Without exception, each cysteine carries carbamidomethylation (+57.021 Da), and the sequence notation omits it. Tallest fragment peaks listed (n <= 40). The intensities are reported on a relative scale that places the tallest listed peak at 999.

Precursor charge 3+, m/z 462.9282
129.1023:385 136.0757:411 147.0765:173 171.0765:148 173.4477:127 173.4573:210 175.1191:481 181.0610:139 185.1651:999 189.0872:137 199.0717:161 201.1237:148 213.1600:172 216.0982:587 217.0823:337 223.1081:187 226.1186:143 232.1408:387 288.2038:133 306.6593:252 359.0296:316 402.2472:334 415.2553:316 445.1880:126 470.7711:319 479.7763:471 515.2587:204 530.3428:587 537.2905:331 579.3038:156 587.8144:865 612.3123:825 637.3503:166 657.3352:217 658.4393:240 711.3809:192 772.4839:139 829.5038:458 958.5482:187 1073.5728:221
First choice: IVTDEGNKKNIR [0.99]
Formula: C58H103N19O20
Monoisotopic mass: 1385.7627 Da
Mass error: +0.1 ppm
Bonds covered: 11 of 11
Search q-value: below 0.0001
Order taken from the database: none
Ion assignments:
m/z 175.1191: y1
m/z 185.1651: a2
m/z 189.0872: int. TD-CO
m/z 199.0717: int. TD-H2O
m/z 201.1237: int. VT
m/z 213.1600: b2
m/z 217.0823: int. TD
m/z 288.2038: y2
m/z 402.2472: y3
m/z 415.2553: y7 2+
m/z 470.7711: y8-H2O 2+
m/z 479.7763: y8 2+
m/z 530.3428: y4
m/z 537.2905: y9 2+
m/z 579.3038: y10-NH3 2+
m/z 587.8144: y10 2+
m/z 637.3503: y11 2+
m/z 658.4393: y5
m/z 772.4839: y6
m/z 829.5038: y7
m/z 958.5482: y8
m/z 1073.5728: y9

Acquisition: organism=Fusobacterium nucleatum subsp. nucleatum ATCC 23726. Experimental condition: strain: ATCC 23726; material: cells; genome: NZ_CP028109.1. Protease for the digest: trypsin. MS instrument: Orbitrap Fusion | fragmentation: HCD.